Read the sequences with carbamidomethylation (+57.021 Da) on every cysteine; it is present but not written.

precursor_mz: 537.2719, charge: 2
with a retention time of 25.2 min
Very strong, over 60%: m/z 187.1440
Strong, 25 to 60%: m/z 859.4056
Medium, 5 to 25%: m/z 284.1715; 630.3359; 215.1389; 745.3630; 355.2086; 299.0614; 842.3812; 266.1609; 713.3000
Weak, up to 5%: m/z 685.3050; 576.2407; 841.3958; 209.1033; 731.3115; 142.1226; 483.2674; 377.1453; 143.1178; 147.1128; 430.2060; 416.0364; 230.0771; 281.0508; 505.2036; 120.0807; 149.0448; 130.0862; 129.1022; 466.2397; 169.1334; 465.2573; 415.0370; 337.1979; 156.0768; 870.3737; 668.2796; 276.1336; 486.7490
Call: TINDFQAHK (confidence 99%)
Elemental formula: C47H72N14O15 | Precursor error: -0.8 ppm | Share of listed intensity explained: 84% | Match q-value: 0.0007 | Precursor neutral mass: 1072.529 Da
Fragment assignments:
Imm-F 120.0807
y1-H2O 129.1022
y1-NH3 130.0862
y1 147.1128
a2 187.1440
internal AH 209.1033
b2 215.1389
internal ND 230.0771
y2-H2O 266.1609
internal FQ 276.1336
y2 284.1715
y3-H2O 337.1979
y3 355.2086
internal NDF 377.1453
y7^2+ 430.2060
y4-H2O 465.2573
y4-NH3 466.2397
y4 483.2674
y8^2+ 486.7490
internal NDFQ 505.2036
y5 630.3359
y6 745.3630
y7-H2O 841.3958
y7-NH3 842.3812
y7 859.4056

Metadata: Digestion: trypsin. Spectra from Orbitrap Fusion.